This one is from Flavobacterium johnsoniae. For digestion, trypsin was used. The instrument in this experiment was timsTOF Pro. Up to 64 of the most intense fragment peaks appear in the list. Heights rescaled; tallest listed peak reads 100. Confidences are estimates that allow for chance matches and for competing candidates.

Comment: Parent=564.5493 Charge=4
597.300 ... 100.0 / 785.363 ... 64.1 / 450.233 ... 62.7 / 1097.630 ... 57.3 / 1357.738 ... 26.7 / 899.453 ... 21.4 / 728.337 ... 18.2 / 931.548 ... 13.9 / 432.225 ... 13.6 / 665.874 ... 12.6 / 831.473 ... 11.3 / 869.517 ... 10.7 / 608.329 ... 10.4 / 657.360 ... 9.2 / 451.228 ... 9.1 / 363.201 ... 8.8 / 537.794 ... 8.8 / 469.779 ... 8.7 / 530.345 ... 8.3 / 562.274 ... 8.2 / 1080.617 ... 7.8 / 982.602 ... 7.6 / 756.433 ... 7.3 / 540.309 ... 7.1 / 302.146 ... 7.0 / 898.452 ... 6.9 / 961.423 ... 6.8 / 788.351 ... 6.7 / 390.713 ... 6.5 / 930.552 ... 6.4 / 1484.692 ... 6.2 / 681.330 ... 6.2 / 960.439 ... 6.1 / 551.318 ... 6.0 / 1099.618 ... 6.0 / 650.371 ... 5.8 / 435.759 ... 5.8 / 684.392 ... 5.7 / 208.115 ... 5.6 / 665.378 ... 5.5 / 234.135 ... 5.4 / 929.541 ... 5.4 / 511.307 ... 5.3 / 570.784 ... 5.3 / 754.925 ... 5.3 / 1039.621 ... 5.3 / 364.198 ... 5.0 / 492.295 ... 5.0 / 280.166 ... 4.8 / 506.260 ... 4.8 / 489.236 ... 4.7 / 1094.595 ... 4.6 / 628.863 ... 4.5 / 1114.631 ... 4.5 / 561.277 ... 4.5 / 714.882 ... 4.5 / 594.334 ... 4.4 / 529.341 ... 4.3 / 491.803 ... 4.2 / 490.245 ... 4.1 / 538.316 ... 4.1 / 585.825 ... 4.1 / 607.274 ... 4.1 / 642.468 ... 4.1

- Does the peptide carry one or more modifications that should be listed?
  No modifications to list.

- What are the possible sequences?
  #1 GKVEKDVILDPYLGMFSTSR (confidence 0.99)

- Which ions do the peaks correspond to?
  m/z 597.300: y5
m/z 785.363: y7
m/z 450.233: y4
m/z 1097.630: b10
m/z 1357.738: b12
m/z 728.337: y6
m/z 432.225: y4-H2O
m/z 869.517: b8
m/z 657.360: b6
m/z 363.201: y3
m/z 562.274: internal PYLGM
m/z 1080.617: b10-NH3
m/z 982.602: b9
m/z 756.433: b7
m/z 540.309: b10-H2O++
m/z 898.452: y8
m/z 570.784: y10-H2O++
m/z 489.236: internal LDPY
m/z 491.803: b9++

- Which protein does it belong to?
  Aminopeptidase N-like protein peptidase family M1 (Fjoh_3437, A5FEB2), residues 667 to 686.

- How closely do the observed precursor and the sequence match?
  By calculation the m/z is 564.5490, which means an error of +0.6 ppm.

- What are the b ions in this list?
  b6, b7, b8, b9, b10 and b12.